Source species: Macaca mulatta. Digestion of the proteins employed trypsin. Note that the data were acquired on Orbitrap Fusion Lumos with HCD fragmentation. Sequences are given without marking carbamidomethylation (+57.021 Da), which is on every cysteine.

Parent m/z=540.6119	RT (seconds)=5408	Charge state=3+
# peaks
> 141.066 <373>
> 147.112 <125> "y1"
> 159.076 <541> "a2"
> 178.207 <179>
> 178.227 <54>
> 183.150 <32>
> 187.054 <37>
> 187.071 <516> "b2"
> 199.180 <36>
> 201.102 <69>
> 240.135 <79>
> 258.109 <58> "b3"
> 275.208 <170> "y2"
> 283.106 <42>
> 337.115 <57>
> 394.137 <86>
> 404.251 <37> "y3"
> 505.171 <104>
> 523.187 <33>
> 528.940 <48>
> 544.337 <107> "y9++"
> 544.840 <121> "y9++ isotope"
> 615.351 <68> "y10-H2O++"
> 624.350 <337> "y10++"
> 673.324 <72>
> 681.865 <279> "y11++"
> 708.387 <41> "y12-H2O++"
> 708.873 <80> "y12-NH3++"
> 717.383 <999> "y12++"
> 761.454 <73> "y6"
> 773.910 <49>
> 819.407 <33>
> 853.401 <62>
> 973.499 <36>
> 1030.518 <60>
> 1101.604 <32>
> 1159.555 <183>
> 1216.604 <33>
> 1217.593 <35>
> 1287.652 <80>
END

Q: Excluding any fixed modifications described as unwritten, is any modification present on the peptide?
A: Nope.

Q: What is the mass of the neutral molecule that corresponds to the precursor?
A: The calculation (m/z − 1.00728) × 3 returns 1618.814 Da.

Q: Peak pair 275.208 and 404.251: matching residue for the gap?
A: Delta = 129.043; match: glutamate (E) (residue mass 129.043).

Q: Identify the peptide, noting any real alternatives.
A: GEADCGLRPLFEKK
Confidence: very high

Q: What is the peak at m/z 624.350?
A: Identity of m/z 624.350: y10++ - the last 10 residues (CGLRPLFEKK), charge 2+.